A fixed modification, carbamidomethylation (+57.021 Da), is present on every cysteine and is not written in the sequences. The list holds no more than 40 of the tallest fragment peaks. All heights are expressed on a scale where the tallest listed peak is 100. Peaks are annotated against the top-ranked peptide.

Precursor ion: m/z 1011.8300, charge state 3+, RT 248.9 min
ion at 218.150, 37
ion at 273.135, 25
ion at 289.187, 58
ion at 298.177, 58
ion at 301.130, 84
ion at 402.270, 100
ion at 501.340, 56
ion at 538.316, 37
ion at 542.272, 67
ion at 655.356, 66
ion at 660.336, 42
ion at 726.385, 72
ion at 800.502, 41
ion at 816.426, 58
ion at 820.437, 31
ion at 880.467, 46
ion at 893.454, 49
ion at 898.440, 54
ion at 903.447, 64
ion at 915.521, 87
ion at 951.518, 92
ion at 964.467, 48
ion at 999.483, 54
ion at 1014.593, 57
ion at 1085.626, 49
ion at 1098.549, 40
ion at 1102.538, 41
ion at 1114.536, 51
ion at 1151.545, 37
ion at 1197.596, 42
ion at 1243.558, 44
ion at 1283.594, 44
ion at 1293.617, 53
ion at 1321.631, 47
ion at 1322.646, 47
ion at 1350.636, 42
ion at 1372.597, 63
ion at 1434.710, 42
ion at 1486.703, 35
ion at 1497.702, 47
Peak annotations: 218.150 y(2) +AK, 289.187 y(3) +A, 402.270 y(4) +L, 501.340 y(5) +V, 800.502 y(7) +WL, 915.521 y(8) +D, 1014.593 y(9) +V, 1085.626 y(10) +A, 301.130 b(2) +HY, 542.272 b(4) +LQ, 655.356 b(5) +L, 726.385 b(6) +A, 898.440 b(8) +GD, 999.483 b(9) +T, 1243.558 b(11) +DE, 1372.597 b(12) +E, 273.135 a(2)
Candidates:
1. HYLQLAGDTDEELNSCTAVDWLVLAAK picked at isotope +1 0.85
Molecular formula: C133H206N34O45S | Theoretical neutral mass: 3031.4597 Da | Explained intensity: 48% | Bond coverage: 16 of 26 | Protein: Wolframin (WFS1, O76024) | Species: Homo sapiens | Residues the ladder does not order: H1-Y2, L3-Q4, G7-D8, D10-E11, L13-T17, W21-L22, A26-K27

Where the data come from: Species of origin: Homo sapiens. Sample details: material: eutopic endometrial stromal cells; method: SILAC spike-in standard, Q Exactive LC-MS/MS. enzyme=trypsin. Fragmentation method: HCD.